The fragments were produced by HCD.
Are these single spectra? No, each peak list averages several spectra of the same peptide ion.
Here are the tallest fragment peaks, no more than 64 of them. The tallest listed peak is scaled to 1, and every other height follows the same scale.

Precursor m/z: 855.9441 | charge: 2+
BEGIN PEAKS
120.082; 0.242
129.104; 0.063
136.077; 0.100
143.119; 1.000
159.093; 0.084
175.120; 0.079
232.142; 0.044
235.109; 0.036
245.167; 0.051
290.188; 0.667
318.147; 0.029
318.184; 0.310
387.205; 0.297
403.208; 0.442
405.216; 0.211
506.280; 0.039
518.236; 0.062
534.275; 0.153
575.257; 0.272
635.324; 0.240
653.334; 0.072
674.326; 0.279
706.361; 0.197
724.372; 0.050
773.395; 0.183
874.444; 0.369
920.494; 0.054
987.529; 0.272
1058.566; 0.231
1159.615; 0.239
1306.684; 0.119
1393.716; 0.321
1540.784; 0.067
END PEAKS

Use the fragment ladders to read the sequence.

At charge 2+, a precursor m/z of 855.9441 gives a neutral mass of 1709.874 Da.

y ladder from the C-terminus, baseline water + proton = 19.018:
y1 175.120: +156.102 = R
y2 232.142: +57.022 = G
y4 403.208: +171.066 = possibly G + N
y5 518.236: +115.028 = D
y6 575.257: +57.021 = G
y7 674.326: +99.069 = V
y8 773.395: +99.069 = V
y9 874.444: +101.049 = T
y10 987.529: +113.085 = L/I
y11 1058.566: +71.037 = A
y12 1159.615: +101.049 = T
y13 1306.684: +147.069 = F
y14 1393.716: +87.032 = S
y15 1540.784: +147.068 = F
The last y ion falls 170.10 short of MH+, which corresponds to possibly A + V, or G + L/I

b ladder, starting at 1.007 for a proton, read from the N-terminus:
b(n) 318.184: +317.177 = residues left unassigned
b(n) 405.216: +87.032 = S
b(n) 653.334: +248.118 = possibly F + T
b(n) 724.372: +71.038 = A

Combined: <gap 170.10>FSFTALTVVGD<gap 171.066>GR. These steps give only the mass of each gap. Each L may be isoleucine.

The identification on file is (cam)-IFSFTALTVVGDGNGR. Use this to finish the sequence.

Gap 170.10 -> (cam)-I (170.106)
Gap 171.066 -> GN (171.064)
Peptide mass: 1709.874 Da (calculated).

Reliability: very strong, 99%
Explained peaks: imm F (120.082), a_1 (143.119), y_1 (175.120), y_2 (232.142), internal FS (235.109), a_2 (290.188), b_2 (318.184), y_8 2+ (387.205), y_4 (403.208), b_3 (405.216), y_5 (518.236), b_4-H2O (534.275), y_6 (575.257), b_5-H2O (635.324), b_5 (653.334), y_7 (674.326), b_6-H2O (706.361), b_6 (724.372), y_8 (773.395), y_9 (874.444), b_8-H2O (920.494), y_10 (987.529), y_11 (1058.566), y_12 (1159.615), y_13 (1306.684), y_14 (1393.716), y_15 (1540.784)